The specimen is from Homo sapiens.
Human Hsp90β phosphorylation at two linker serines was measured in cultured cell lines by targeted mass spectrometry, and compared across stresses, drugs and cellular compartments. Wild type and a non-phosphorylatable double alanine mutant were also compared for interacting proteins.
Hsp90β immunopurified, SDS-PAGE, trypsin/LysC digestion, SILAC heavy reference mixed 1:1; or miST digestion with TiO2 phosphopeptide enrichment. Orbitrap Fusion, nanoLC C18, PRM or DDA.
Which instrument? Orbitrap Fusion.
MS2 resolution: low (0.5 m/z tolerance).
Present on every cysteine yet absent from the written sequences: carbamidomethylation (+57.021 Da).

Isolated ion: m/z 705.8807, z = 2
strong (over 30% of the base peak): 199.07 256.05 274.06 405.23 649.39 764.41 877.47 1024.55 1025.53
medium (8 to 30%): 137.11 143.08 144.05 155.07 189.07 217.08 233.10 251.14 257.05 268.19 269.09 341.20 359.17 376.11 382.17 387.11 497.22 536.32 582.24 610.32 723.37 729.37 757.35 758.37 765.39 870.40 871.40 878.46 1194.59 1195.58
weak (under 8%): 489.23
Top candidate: DTGIFLDLMHLK(+8.01)
Est. probability: 99%
Modified residues: a heavy SILAC label on K12 | Molecular formula: C58[13C]6H103N13[15N]2O18S | Precursor mass error: +0.0 ppm | Matched intensity: 74% | Cleavages seen: 10 of 11 | Measured neutral mass: 1409.747 Da | Order taken from the database: D1-T2
Peak labels: {"y1-H2O+": 137.11, "y1+": 155.07, "a2+": 189.07, "b2-H2O+": 199.07, "b2+": 217.08, "y2-NH3+": 251.14, "b3-H2O+": 256.05, "y2+": 268.19, "b3+": 274.06, "a4+": 359.17, "b4+": 387.11, "y3+": 405.23, "y4+": 536.32, "y5+": 649.39, "y6+": 764.41, "y6+ M+1": 765.39, "y7+": 877.47, "y7+ M+1": 878.46, "y8+": 1024.55, "y8+ M+1": 1025.53, "y10+": 1194.59, "y10+ M+1": 1195.58}